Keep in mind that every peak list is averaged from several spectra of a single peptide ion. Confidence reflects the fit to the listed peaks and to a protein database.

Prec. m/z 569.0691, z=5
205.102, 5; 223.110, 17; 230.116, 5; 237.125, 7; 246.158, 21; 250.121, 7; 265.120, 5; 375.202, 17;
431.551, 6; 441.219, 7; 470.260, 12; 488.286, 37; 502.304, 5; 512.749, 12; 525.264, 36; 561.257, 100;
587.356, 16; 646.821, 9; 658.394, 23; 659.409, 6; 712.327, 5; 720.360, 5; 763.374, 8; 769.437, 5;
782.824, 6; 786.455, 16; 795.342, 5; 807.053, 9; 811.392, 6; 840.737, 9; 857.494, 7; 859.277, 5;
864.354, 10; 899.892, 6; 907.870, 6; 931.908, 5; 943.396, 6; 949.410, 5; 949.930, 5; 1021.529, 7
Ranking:
1. ASYTMEFLKYDEAPSNVAQAVIEAR with a potassium ion in place of a proton (+37.956 Da); the site is not settled, 0.99
Organism: Escherichia coli
Peak annotations:
246.16 y2 +AR
375.20 y3 +E
488.29 y4 +I
587.36 y5 +V
658.39 y6 +A
786.46 y7 +Q
857.49 y8 +A
720.36 y19(3+)
763.37 y20(3+) +E
807.05 y21(3+) +M
840.74 y22(3+) +T
769.44 y7-NH3
237.13 int(YT-CO)
265.12 int(YT)
659.41 y6 M+1

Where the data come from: The sample is from Escherichia coli. Peptide fragmentation: HCD.